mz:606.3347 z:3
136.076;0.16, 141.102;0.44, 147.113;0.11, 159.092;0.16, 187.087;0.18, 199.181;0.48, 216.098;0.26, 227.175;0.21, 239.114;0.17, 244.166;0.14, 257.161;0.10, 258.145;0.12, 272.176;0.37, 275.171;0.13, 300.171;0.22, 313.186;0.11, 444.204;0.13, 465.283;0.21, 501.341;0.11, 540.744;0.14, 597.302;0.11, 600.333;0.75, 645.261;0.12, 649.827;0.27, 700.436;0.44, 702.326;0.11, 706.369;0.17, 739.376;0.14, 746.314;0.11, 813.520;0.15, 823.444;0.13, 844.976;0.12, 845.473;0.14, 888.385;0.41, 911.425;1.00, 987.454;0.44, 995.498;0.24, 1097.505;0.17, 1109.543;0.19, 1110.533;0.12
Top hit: QGGYLRDDVIAQLIQK
Posterior probability: 90%
Modified residues: none
Elemental formula: C80H133N23O25
Monoisotopic mass: 1815.9843 Da
Error: -1.1 ppm
Share of listed intensity explained: 42%
Backbone bonds with an ion: 6 of 15
Source protein: Nucleolar protein 9 (NOP9, P47077)
Order not shown by the fragments: G2-V9, A11-Q12
Peaks accounted for:
147.113 → y1
275.171 → y2
501.341 → y4
700.436 → y6
813.520 → y7
844.976 → y15²⁺
257.161 → y2-H2O
258.145 → y2-NH3
888.385 → b8-NH3
444.204 → b8-H2O²⁺
987.454 → b9-NH3
649.827 → b12-H2O²⁺
706.369 → b13-H2O²⁺
600.333 → parent-H2O³⁺
313.186 → internal IAQ
136.076 → immonium Y
845.473 → y15²⁺ M+1

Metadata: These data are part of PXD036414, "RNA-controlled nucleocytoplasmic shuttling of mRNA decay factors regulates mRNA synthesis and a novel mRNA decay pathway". Sample from Saccharomyces cerevisiae. FLAG-tagged Xrn1 interactome affinity purified from yeast, separated by SDS-PAGE, in-gel trypsin digestion, LC-MS/MS on Q Exactive. Recorded for this sample: treatment: anti-FLAG pull-down (bait Xrn1-FLAG); extract: SDS-PAGE in-gel tryptic digest. Digestion of the proteins employed trypsin. The instrument was Q Exactive, and the fragmentation method was HCD.